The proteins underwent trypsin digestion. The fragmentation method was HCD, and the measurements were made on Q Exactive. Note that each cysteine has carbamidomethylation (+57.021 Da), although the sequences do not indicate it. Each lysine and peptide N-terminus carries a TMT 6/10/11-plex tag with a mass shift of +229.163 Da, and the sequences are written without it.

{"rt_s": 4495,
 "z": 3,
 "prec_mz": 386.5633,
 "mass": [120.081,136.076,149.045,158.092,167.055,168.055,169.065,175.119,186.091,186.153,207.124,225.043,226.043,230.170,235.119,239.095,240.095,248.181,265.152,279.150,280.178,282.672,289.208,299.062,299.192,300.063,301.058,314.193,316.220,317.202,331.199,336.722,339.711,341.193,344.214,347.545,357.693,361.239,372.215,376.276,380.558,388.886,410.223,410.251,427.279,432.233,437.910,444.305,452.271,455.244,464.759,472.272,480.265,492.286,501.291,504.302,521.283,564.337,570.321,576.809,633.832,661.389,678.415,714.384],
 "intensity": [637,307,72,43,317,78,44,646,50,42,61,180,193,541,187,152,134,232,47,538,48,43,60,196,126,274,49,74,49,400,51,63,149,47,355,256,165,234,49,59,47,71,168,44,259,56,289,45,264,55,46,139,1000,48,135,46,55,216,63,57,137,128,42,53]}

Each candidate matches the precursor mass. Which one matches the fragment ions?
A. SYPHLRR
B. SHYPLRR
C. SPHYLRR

Answer: A

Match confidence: fairly confident, 85%
Marked peaks: y1 at 175.119, y3 at 444.305, y5 at 678.415, y5²⁺ at 339.711, b1 at 317.202, b2 at 480.265, b4 at 714.384, b4²⁺ at 357.693, b6²⁺ at 492.286, y1-NH3 at 158.092, y2-NH3 at 314.193, y3-NH3 at 427.279, y4-NH3 at 564.337, y4-NH3²⁺ at 282.672, y5-NH3 at 661.389, y5-NH3²⁺ at 331.199, a1 at 289.208, a2 at 452.271, parent-H2O³⁺ at 380.558, internal PHLR at 504.302, Imm-Y at 136.076, whole tag at 230.170